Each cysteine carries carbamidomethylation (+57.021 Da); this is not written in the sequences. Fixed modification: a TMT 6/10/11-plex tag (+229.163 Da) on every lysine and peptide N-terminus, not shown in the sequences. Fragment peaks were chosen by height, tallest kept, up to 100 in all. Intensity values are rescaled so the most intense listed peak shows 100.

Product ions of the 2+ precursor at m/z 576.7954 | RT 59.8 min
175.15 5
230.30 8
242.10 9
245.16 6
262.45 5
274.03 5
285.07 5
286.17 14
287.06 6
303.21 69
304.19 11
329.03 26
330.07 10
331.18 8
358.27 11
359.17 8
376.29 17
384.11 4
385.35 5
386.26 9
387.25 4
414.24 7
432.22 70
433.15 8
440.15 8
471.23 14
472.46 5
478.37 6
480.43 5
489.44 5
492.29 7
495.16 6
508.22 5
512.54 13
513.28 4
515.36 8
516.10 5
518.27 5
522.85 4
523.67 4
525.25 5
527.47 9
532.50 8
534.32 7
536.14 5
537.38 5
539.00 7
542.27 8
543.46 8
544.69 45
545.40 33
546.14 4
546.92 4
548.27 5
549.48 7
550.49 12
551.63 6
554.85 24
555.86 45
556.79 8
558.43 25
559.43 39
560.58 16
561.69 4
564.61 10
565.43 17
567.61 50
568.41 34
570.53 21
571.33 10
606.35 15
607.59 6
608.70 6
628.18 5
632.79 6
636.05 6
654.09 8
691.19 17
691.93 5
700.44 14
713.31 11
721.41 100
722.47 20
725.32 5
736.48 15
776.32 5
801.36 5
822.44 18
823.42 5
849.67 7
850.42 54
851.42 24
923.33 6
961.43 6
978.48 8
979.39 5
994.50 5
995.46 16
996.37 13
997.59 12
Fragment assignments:
* 175.15 = y1 +R
* 432.22 = y3 +EQ
* 822.44 = y6 +FQD
* 478.37 = b2 +TF
* 606.35 = b3 +Q
* 721.41 = b4 +D
* 850.42 = b5 +E
* 978.48 = b6 +Q
* 286.17 = y2-17
* 414.24 = y3-18
* 961.43 = b6-17
* 303.21 = y2 or a1
* 567.61 = prec-18^2+
* 433.15 = y3 isotope
* 722.47 = b4 isotope
* 823.42 = y6 isotope
* 851.42 = b5 isotope
* 979.39 = b6 isotope
ID: TFQDEQR - 95%
Modifications: only the fixed ones
Precursor mass error: -1.0 ppm
Backbone bonds with an ion: 6 of 6
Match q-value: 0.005
Protein: Ubiquitin carboxyl-terminal hydrolase 54 (USP54, Q70EL1)
Protein positions: 106-112
Precursor neutral mass: 1151.576 Da
Order taken from the database: none

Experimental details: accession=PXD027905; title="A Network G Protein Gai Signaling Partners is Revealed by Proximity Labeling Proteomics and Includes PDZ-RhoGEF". Sample: Homo sapiens. The study used BioID2 proximity labeling in intact cells to find proteins that selectively interact with the GTP-bound (active) form of Gαi1. Biotinylated proteins from cells expressing BioID2-tagged Gαi1 constructs, including a constitutively active mutant, were compared by TMT 10-plex quantitative proteomics. All conditions are multiplexed in one pooled, fractionated sample. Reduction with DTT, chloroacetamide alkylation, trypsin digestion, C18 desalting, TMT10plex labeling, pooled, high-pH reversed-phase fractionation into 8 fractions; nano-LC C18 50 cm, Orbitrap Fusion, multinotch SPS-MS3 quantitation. Digested with trypsin. These are CID spectra acquired on Orbitrap Fusion. MS2 resolution: low (0.5 m/z tolerance).